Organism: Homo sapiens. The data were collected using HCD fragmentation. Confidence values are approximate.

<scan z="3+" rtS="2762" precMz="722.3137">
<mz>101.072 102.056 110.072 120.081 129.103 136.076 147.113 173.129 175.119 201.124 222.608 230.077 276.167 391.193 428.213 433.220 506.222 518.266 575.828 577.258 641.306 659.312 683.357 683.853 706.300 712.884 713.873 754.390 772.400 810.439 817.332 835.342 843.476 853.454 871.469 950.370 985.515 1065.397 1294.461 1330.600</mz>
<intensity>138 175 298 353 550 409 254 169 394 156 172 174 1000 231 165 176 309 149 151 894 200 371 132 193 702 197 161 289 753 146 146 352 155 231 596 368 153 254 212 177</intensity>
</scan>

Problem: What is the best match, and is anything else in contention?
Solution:
1) EFRPELVNDDDEEADDTR [0.99]

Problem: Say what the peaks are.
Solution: a1 at 102.06; imm(F) at 120.08; y1 at 175.12; internal-ND at 230.08; y2 at 276.17; y3 at 391.19; b3 at 433.22; y4 at 506.22; y5 at 577.26; b5-H2O at 641.31; b5 at 659.31; y6 at 706.30; b6-H2O at 754.39; b6 at 772.40; y7-H2O at 817.33; y7 at 835.34; a7 at 843.48; b7-H2O at 853.45; b7 at 871.47; y8 at 950.37; b8 at 985.52; y9 at 1065.40; y11 at 1294.46; b11 at 1330.60